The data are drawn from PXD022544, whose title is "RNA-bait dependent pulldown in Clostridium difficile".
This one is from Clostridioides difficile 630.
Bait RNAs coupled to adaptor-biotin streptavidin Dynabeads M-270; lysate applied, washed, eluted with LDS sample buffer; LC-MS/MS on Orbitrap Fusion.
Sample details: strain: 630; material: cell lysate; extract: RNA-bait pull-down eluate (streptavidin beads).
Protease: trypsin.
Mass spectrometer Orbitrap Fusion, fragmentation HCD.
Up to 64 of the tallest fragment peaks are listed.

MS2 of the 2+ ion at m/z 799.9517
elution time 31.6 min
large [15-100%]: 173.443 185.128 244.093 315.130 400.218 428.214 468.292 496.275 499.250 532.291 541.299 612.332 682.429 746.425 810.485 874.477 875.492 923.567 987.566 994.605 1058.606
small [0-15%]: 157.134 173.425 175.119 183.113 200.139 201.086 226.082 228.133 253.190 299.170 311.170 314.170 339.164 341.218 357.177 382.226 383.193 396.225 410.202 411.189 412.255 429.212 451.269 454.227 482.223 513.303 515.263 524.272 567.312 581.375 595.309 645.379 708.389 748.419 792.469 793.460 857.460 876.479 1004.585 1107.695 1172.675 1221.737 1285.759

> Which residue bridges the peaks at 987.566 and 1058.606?
The separation is 71.040, consistent with alanine (A) at residue mass 71.037.

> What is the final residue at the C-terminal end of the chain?
Arginine [R].

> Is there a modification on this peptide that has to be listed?
Yes: oxidation on M12.

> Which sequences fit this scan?
1) IAENIAIQTIPM[Oxidation]LR (almost certain)

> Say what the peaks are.
157.134 → a2+
175.119 → y1+
185.128 → b2+
299.170 → internal-NIA
314.170 → b3+
315.130 → internal-AEN
339.164 → internal-ENI-H2O
357.177 → internal-ENI
400.218 → a4+
410.202 → b4-H2O+
411.189 → b4-NH3+
412.255 → internal-NIAI
428.214 → b4+
468.292 → y4-CH4SO+
513.303 → a5+
515.263 → y4-NH3+
524.272 → b5-NH3+
532.291 → y4+
541.299 → b5+
581.375 → y5-CH4SO+
595.309 → b6-NH3+
612.332 → b6+
645.379 → y5+
682.429 → y6-CH4SO+
708.389 → b7-NH3+
746.425 → y6+
810.485 → y7-CH4SO+
857.460 → y7-NH3+
874.477 → y7+
923.567 → y8-CH4SO+
987.566 → y8+
994.605 → y9-CH4SO+
1058.606 → y9+
1107.695 → y10-CH4SO+
1221.737 → y11-CH4SO+